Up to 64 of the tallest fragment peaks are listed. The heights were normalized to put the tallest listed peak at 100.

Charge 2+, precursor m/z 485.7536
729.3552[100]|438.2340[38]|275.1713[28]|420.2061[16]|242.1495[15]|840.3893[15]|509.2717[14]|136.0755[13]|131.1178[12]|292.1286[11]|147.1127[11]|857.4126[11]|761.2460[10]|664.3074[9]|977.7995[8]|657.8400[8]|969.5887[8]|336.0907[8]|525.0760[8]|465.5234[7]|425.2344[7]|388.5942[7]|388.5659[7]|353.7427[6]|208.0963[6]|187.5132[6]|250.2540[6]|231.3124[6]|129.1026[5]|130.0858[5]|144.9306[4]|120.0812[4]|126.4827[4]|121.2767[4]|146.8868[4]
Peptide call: IQGYAYGAK
Estimated confidence: confident, 99%
Molecular formula: C45H67N11O13
Monoisotopic mass: 969.4920 Da
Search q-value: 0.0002
Protein match: FMN-binding glutamate synthase family protein (THSYN_04270, A0A2K8U3U2)
Location: 76-84
Organism: Candidatus Thiodictyon
Measured neutral mass: 969.493 Da
Ions assigned:
129.10 → y1-H2O
130.09 → y1-NH3
136.08 → imm. Y
147.11 → y1
242.15 → b2
275.17 → y3
292.13 → GYA internal
438.23 → y4
509.27 → y5
729.36 → y7
840.39 → y8-NH3
857.41 → y8

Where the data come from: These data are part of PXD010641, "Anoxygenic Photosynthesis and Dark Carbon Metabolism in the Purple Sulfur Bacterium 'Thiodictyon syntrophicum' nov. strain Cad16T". Source organism: Candidatus Thiodictyon syntrophicum str. Cad16. Recorded for this sample: strain: Cad16T; genome: GCA_002813775.1; material: cells from in situ dialysis bag culture; medium: autotrophic Pfennig's medium II; setting: Lake Cadagno chemocline, in situ. The enzyme used for digestion was trypsin. Data were collected with HCD fragmentation on Q Exactive.